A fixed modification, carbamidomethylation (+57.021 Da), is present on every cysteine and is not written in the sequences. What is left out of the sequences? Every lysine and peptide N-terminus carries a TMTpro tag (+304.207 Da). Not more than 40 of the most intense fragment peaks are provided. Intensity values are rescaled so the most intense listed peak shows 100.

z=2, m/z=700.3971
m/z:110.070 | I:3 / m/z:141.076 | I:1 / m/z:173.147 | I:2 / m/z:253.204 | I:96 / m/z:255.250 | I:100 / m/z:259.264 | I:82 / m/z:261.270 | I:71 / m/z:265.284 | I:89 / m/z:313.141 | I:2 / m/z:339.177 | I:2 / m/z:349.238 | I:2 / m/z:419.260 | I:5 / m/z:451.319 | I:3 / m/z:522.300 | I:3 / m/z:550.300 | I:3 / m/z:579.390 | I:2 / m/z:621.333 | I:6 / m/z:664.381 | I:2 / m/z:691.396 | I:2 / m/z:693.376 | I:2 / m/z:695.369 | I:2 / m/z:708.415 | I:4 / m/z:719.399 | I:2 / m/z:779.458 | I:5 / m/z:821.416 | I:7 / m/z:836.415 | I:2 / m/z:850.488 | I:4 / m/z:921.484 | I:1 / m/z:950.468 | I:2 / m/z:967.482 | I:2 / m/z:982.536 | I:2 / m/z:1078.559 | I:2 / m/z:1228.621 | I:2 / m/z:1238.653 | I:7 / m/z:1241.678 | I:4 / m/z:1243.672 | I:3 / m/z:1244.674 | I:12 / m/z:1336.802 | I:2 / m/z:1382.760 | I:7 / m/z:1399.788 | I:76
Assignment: NMAAEQK, probability 90%
PTMs: only the fixed ones | Chemical formula: C47[13C]14H104N12[15N]4O18S | Precursor error: +0.7 ppm | Backbone bonds with an ion: 6 of 6 | Observed mass: 1398.780 Da | Order taken from the database: none
Interpreted peaks: y1 451.319, y2 579.390, y3 708.415, y4 779.458, y5 850.488, b1 419.260, b2 550.300, b3 621.333, b5 821.416, a2 522.300, precursor-18^2+ 691.396, precursor 1399.788

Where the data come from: Sample organism: Cricetulus griseus. Sample conditions: run type: fraction series; strain: CHO-K1 GS; material: cells; extract: tryptic peptides, high pH reversed-phase fraction; fraction: fraction 2. Enzymatic digestion was performed using trypsin. Data acquired on timsTOF Pro.